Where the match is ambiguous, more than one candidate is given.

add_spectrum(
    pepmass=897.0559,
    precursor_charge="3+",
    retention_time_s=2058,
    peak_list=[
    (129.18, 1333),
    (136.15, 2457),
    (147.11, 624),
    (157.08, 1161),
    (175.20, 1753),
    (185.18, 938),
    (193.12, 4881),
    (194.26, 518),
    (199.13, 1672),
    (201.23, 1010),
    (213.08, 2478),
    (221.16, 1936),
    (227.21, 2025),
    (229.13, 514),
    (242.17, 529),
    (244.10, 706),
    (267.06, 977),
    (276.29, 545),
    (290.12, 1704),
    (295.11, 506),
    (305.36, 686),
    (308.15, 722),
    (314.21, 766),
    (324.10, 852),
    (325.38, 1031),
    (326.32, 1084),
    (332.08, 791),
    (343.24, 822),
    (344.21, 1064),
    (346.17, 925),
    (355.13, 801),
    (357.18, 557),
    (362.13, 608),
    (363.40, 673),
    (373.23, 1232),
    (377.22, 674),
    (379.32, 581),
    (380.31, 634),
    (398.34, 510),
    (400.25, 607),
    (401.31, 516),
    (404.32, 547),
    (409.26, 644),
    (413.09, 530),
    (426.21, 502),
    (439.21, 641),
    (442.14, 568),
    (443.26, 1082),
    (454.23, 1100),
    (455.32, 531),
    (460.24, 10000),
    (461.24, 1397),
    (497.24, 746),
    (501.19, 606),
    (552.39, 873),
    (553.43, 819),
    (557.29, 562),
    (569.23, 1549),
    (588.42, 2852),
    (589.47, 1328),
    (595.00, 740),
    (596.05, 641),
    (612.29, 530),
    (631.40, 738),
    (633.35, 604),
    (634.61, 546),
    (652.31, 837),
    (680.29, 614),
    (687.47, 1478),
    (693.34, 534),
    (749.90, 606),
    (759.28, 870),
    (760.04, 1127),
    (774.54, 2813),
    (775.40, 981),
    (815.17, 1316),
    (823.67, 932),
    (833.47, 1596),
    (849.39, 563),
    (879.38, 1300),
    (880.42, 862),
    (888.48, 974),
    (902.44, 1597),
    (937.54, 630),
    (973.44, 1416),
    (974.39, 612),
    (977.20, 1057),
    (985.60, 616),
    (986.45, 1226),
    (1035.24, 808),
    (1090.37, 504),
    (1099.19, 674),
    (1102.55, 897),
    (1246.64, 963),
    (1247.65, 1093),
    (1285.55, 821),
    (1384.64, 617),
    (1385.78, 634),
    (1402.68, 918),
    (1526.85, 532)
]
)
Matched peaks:
| m/z | ion |
|---|---|
| 147.11 | y(1) +K |
| 276.29 | y(2) +E |
| 652.31 | y(6) |
| 355.13 | y(7)++ +G |
| 815.17 | y(15)++ |
| 937.54 | y(17)++ +DE |
| 242.17 | b(4)++ |
| 759.28 | b(6) +IY |
| 380.31 | b(6)++ |
| 588.42 | b(10)++ |
| 760.04 | b(13)++ +EVD |
| 833.47 | b(14)++ +M[Oxidation] |
| 129.18 | a(1) or y(1)-H2O |
| 136.15 | immonium Y |
Likeliest peptide: RGIRIYGDEDEVDM[Oxidation]LSDGCGSEEK, secure
Mods: oxidation on M14
Molecular formula: C108H173N31O45S2
Source protein: UBX domain-containing protein 11 (UBXN11, Q5T124)
Protein's organism: Homo sapiens
Observed mass: 2688.146 Da

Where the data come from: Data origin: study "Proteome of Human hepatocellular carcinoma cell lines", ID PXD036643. Derived from Homo sapiens. Recorded for this sample: run type: fraction series; strain: HCCLM3; material: cultured cells; health: hepatocellular carcinoma; medium: DMEM with 10% fetal bovine serum; extract: whole-cell lysate tryptic peptides, high-pH reversed-phase fractionated; fraction: 1. Protease for the digest: trypsin. Mass spectrometer Q Exactive HF, fragmentation HCD. Fragment masses are of low resolution, good to about 0.5 m/z.